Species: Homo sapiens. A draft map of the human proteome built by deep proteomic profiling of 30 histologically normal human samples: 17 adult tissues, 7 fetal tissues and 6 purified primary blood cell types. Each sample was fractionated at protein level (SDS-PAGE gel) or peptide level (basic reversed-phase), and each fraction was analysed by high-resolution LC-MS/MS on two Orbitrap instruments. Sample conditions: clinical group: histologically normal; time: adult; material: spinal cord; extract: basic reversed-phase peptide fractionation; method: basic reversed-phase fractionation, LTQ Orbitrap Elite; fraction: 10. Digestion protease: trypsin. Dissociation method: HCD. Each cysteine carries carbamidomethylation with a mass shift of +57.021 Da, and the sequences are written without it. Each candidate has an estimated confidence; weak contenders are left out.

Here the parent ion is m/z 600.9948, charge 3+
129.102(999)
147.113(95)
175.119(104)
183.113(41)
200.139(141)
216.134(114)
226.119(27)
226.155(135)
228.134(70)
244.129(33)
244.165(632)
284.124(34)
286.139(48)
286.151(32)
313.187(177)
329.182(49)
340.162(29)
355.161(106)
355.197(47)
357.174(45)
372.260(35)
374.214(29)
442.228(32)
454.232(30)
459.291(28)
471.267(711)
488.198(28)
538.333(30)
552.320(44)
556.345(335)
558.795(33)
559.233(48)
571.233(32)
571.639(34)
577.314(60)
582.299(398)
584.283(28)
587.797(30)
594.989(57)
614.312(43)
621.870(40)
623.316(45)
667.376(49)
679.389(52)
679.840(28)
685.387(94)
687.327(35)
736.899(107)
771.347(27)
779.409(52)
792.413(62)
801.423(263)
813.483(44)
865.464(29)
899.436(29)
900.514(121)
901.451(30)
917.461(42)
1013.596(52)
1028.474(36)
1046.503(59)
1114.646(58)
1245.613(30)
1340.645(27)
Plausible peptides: {"AKEDDKTLSKEPSKPK": "firm"}
Elemental formula: C77H133N21O28
Calculated monoisotopic mass: 1799.9629 Da
Error: -0.2 ppm
Share of listed intensity explained: 67%
Protein: Neurofilament heavy polypeptide (NEFH, P12036)
Organism: Homo sapiens
Residues whose order the peaks leave open: none
Assigned peaks:
129.102,y1-H2O
147.113,y1
183.113,b2-NH3
200.139,b2
216.134,internal SK
226.155,y2-H2O
244.129,internal DK
244.165,y2
313.187,internal PSK
329.182,b3
355.197,internal KEP
372.260,y3
442.228,b8-H2O 2+
459.291,y4
488.198,internal KEDD
538.333,y5-H2O
556.345,y5
558.795,b10 2+
559.233,b5
577.314,y15 3+
594.989,parent-H2O 3+
614.312,b11-H2O 2+
621.870,y11 2+
623.316,b11 2+
667.376,y6-H2O
679.389,y12 2+
685.387,y6
687.327,b6
736.899,y13 2+
771.347,b7-NH3
779.409,b14 2+
792.413,y14-H2O 2+
801.423,y14 2+
813.483,y7
865.464,y15 2+
900.514,y8
1013.596,y9
1114.646,y10